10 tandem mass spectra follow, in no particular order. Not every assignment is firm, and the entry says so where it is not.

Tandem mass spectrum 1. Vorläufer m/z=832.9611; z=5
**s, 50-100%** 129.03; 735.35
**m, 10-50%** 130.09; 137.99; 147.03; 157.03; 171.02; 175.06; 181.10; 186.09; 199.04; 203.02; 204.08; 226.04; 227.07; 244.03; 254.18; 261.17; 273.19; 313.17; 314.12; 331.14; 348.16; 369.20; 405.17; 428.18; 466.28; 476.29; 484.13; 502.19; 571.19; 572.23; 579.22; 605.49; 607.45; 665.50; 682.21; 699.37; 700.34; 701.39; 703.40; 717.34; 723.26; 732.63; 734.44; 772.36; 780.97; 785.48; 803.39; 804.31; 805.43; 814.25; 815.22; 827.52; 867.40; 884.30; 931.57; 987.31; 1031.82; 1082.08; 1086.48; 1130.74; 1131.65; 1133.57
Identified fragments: no assignments
Rank 1: no reliable match

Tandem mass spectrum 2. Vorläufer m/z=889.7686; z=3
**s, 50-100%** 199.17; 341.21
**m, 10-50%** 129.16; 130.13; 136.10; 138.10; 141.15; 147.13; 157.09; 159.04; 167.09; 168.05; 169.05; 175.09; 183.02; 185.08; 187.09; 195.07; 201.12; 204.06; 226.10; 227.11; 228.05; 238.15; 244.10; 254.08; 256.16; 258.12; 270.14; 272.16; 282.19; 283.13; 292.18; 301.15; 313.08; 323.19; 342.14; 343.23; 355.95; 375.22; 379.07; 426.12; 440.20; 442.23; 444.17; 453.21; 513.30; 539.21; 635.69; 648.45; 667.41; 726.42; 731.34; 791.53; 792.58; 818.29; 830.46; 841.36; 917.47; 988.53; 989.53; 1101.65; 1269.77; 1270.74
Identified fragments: 341.21 [y3], 199.17 [a2], 988.53 [y9], 129.16 [y1-H2O], 227.11 [b2], 791.53 [y16^2 or b18-H3PO4^2], 917.47 [y8], 1269.77 [y12], 244.10 [y2], 1270.74 [y12 M+1], 539.21 [y5], 989.53 [y9 M+1], 136.10 [Imm-Y], 226.10 [y2-H2O], 323.19 [y3-H2O], 667.41 [y6], 442.23 [y4], 453.21 [y13^3], 830.46 [y7], 147.13 [y1], 726.42 [b7], 270.14 [y5^2], 1101.65 [y10]
Rank 1: LLSSS[+79.9663]GTSDASPAGSPALASYKPTPPK, 0.30; or LLSS[+79.9663]SGTSDASPAGSPALASYKPTPPK, 0.25; or LLS[+79.9663]SSGTSDASPAGSPALASYKPTPPK, 0.20; or LLSSSGT[+79.9663]SDASPAGSPALASYKPTPPK, 0.10
These differ only in where the modification sits.

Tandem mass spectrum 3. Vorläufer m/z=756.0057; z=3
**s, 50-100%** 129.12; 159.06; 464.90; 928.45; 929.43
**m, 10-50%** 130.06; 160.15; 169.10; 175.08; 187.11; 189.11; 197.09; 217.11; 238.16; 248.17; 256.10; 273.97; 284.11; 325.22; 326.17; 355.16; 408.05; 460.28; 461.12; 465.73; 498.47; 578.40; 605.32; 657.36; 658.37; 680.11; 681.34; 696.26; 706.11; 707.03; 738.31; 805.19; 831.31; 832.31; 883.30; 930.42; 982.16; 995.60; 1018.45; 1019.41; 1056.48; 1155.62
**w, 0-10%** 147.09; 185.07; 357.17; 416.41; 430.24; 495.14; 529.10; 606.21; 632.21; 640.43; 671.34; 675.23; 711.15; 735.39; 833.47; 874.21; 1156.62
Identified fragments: no assignments
Rank 1: no confident match

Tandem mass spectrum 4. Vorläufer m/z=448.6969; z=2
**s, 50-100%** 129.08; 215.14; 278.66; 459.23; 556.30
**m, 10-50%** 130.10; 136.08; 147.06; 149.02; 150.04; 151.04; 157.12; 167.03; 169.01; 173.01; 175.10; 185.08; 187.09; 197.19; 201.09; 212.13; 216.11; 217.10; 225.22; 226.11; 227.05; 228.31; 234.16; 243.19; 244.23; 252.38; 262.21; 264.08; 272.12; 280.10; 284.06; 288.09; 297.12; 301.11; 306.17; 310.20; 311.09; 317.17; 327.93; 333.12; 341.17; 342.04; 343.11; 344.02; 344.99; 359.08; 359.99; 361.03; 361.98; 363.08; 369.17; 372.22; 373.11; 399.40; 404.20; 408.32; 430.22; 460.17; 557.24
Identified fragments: 215.14 [a2], 459.23 [y5-H3PO4], 556.30 [y6-H3PO4], 175.10 [y1], 262.21 [y2], 243.19 [b2], 225.22 [b2-H2O], 157.12 [y1-H2O], 460.17 [y5-H3PO4 M+1]
Rank 1: ELPS[+79.9663]AGSR, 0.75; or ELPSAGS[+79.9663]R, 0.20
These differ only in where the modification sits.

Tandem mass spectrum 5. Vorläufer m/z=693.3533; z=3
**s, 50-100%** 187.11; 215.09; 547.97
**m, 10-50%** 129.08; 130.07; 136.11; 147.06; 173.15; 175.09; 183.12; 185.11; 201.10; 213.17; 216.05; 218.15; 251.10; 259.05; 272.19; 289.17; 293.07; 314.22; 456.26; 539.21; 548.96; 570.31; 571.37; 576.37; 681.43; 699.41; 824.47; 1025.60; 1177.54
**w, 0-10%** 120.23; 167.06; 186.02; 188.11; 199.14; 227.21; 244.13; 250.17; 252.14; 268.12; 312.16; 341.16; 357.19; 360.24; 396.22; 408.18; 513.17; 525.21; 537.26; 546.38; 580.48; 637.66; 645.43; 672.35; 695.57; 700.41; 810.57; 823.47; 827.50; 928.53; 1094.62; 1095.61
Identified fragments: 187.11 [a2], 547.97 [y11-H3PO4^2], 215.09 [b2], 570.31 [y6], 314.22 [b3], 129.08 [y1-H2O], 201.10 [y2-NH3], 147.06 [y1], 571.37 [y6 M+1], 218.15 [y2], 699.41 [y7], 289.17 [y3], 1025.60 [y10], 456.26 [y5-NH3], 681.43 [b13-H2O^2 or y7-H2O], 360.24 [y4], 827.50 [y8], 513.17 [y10^2], 928.53 [y9], 341.16 [y7-H2O^2]
Rank 1: TLVLSSSPTS[+79.9663]PTQEPLAAAK, 0.70; or TLVLSSS[+79.9663]PTSPTQEPLAAAK, 0.15; or TLVLSSSPT[+79.9663]SPTQEPLAAAK, 0.05
These differ only in where the modification sits.

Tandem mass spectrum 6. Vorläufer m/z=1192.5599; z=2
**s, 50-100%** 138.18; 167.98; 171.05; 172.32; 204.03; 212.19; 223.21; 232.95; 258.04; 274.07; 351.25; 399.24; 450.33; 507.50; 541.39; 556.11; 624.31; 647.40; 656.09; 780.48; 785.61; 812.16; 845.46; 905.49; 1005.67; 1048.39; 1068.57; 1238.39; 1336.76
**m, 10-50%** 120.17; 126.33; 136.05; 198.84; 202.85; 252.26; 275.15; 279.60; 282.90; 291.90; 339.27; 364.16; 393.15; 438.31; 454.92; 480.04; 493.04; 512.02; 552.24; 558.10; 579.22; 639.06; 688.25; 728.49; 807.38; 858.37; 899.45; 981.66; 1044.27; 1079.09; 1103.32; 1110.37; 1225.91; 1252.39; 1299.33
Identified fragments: no assignments
Rank 1: unidentified

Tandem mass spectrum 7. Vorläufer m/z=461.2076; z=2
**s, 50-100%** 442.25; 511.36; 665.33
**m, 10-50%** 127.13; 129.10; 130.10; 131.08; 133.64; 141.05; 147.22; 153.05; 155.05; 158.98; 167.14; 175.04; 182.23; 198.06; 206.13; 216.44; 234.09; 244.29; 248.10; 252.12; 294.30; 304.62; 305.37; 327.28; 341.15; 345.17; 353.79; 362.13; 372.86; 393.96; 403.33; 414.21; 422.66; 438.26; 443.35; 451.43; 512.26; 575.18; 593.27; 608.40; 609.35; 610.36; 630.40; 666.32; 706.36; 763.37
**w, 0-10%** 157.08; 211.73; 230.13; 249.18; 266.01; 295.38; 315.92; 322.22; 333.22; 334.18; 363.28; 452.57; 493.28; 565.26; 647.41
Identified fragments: 511.36 [y5-H3PO4], 665.33 [y7-H3PO4], 609.35 [y5], 131.08 [a2], 353.79 [y6^2], 512.26 [y4], 141.05 [b2-H2O], 147.22 [y1], 345.17 [y3], 198.06 [b3-H2O], 414.21 [y4-H3PO4], 158.98 [b2], 129.10 [y1-H2O], 666.32 [y7-H3PO4 M+1], 610.36 [y5 M+1], 706.36 [y6], 763.37 [y7], 608.40 [y6-H3PO4], 248.10 [y2], 327.28 [y3-H2O], 157.08 [b4^2]
Rank 1: GTGPPS[+79.9663]PTK, 0.98

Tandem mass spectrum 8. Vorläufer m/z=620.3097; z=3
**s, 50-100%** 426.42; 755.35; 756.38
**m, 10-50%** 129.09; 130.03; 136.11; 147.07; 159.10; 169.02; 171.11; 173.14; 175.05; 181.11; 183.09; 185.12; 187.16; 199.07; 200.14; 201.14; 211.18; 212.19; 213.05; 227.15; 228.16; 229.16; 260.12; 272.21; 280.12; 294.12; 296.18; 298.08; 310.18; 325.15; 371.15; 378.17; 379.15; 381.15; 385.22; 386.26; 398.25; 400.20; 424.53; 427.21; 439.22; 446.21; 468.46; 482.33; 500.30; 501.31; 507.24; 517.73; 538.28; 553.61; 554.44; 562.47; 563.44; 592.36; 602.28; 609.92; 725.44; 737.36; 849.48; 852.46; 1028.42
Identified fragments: no assignments
Rank 1: none found

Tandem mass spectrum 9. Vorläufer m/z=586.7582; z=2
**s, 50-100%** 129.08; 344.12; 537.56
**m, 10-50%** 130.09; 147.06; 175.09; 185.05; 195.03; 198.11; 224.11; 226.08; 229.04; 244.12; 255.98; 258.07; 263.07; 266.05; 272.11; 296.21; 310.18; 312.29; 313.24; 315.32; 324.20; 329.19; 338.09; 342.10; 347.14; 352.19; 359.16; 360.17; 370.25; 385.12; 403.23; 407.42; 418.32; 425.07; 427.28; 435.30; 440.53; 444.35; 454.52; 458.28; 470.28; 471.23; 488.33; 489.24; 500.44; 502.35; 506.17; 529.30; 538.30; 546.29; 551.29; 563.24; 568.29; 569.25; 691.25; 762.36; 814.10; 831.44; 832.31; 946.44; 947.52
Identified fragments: 537.56 [parent-H3PO4^2], 175.09 [y1], 244.12 [b2], 946.44 [y9-H3PO4], 569.25 [b6-H3PO4], 488.33 [y4-H2O], 762.36 [y7], 563.24 [y5], 506.17 [y4], 947.52 [y9-H3PO4 M+1], 313.24 [b3-H3PO4], 691.25 [y6], 831.44 [y8-H3PO4], 359.16 [y3], 546.29 [y5-NH3], 226.08 [b2-H2O]
Rank 1: KDS[+79.9663]AQGFPSR, 0.99

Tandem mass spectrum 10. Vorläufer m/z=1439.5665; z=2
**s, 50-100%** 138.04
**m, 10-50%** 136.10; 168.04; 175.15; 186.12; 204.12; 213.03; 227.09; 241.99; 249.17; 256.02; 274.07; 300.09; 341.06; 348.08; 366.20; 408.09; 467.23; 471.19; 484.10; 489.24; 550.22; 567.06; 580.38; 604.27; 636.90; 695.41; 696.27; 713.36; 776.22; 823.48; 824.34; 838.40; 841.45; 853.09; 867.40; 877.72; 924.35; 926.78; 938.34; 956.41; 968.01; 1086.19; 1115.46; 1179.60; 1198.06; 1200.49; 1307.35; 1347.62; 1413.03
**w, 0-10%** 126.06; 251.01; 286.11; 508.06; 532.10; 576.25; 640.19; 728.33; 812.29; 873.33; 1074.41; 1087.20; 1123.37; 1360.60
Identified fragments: no assignments
Rank 1: no reliable match

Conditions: Sample from Mus musculus. Instrument for these spectra: Orbitrap Fusion Lumos. Fragment m/z values are accurate only to about 0.5.